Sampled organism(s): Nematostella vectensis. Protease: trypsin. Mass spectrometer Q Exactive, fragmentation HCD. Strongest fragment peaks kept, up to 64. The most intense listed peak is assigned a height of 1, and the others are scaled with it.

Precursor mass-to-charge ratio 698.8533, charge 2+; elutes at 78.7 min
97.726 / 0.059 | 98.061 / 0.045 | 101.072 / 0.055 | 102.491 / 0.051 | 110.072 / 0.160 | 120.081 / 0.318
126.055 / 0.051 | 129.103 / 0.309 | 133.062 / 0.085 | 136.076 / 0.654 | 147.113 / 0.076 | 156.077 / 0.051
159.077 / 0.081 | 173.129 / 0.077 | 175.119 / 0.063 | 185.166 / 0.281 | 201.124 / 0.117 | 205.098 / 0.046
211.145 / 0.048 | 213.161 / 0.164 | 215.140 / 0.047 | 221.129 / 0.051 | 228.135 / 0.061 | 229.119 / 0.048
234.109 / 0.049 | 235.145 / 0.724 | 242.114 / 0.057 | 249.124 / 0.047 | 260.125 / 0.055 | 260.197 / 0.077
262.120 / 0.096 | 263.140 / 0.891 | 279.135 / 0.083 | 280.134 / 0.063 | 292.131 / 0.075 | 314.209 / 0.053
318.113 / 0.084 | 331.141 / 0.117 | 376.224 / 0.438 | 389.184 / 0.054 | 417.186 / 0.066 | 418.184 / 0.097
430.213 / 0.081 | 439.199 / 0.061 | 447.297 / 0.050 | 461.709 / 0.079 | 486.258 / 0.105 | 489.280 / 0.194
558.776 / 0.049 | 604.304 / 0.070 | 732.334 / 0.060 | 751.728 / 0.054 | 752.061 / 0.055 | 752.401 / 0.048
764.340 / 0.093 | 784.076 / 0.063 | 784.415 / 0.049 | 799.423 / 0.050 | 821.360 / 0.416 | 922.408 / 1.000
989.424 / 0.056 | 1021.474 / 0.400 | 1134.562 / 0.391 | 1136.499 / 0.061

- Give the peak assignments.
  175.119 (y1 +R), 489.280 (y5), 604.304 (y6 +D), 764.340 (y7 +C(+57.02)), 821.360 (y8 +G), 922.408 (y9 +T), 461.709 (y9^2), 1021.474 (y10 +V), 1134.562 (y11 +L), 263.140 (b2 +YV), 376.224 (b3 +L), 558.776 (y11-H2O^2), 235.145 (a2), 159.077 (internal-TG), 173.129 (internal-VT-CO), 185.166 (internal-VL-CO), 201.124 (internal-VT), 213.161 (internal-VL), 228.135 (internal-GLG), 314.209 (internal-LVT), 136.076 (immonium Y)

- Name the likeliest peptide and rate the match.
  YVLVTGC(+57.02)DSGLGR
How sure: confident, 99%

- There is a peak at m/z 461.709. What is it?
  The ion at m/z 461.709 is y9^2, corresponding to the last 9 residues (TGCDSGLGR), charge 2+.

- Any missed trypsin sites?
  No.

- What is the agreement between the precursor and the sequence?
  The deviation from the calculated m/z of 698.8481 is +7.4 ppm.